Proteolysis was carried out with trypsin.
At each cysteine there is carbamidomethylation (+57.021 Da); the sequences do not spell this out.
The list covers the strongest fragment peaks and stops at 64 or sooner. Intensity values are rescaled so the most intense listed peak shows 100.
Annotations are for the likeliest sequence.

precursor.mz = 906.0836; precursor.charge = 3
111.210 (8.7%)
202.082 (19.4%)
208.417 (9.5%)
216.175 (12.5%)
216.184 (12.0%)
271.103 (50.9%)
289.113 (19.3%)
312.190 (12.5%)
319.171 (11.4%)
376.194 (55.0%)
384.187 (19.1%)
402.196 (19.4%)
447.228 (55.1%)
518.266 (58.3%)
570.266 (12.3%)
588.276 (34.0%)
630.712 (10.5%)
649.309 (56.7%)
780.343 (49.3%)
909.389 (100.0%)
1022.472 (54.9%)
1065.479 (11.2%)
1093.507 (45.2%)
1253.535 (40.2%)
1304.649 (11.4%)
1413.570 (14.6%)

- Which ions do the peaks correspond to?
  - 319.17: y3
- 376.19: y4
- 447.23: y5
- 518.27: y6
- 649.31: y7
- 780.34: y8
- 909.39: y9
- 1022.47: y10
- 1093.51: y11
- 1253.54: y12
- 1413.57: y13
- 202.08: b2
- 289.11: b3
- 402.20: b4
- 588.28: b5
- 271.10: b3-H2O
- 384.19: b4-H2O
- 570.27: b5-H2O
- 312.19: internal PLT

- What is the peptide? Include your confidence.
  SNSLWPLTYGLACCAIEMMAAGGSR
Confidence: 0.99

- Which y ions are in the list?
  y3, y4, y5, y6, y7, y8, y9, y10, y11, y12 and y13.

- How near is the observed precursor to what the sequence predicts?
  Taking 906.0832 as the calculated m/z, the error equals +0.5 ppm.

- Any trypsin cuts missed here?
  No missed cleavages.